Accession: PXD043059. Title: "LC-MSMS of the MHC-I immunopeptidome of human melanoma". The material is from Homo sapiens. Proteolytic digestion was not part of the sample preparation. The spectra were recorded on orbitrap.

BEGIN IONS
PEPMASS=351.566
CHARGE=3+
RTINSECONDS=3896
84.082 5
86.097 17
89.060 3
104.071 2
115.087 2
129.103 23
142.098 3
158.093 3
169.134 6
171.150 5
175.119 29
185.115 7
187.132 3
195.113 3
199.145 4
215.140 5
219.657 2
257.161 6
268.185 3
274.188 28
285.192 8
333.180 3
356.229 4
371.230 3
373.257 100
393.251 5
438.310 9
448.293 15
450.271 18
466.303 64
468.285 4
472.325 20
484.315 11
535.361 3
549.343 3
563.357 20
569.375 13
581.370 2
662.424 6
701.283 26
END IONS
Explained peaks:
y(1)	175.119
y(2)	274.188
y(3)	373.257
y(3) 2+	187.132
y(4)	472.325
y(5)	569.375
y(5) 2+	285.192
b(3)	371.230
b(4)	484.315
b(5)	581.370
y(1)-NH3	158.093
y(2)-NH3	257.161
y(3)-NH3	356.229
b(4)-H2O	466.303
b(5)-H2O	563.357
b(6)-H2O	662.424
a(2)	215.140
int VV-CO	171.150
int VV	199.145
int KIPV	438.310
immonium K-NH3	84.082
immonium L/I	86.097
Sequence: EIKIPVVVR
ID confidence: secure, 99%
Runners-up: none close
Modifications: none
Formula: C49H89N13O12
Theoretical neutral mass: 1051.6754 Da
Bond coverage: 6 of 8
Source protein: Succinate--CoA ligase [ADP-forming] subunit beta, mitochondrial (SUCLA2, Q9P2R7)
Protein's organism: Homo sapiens
Measured neutral mass: 1051.676 Da
Order taken from the database: E1-K3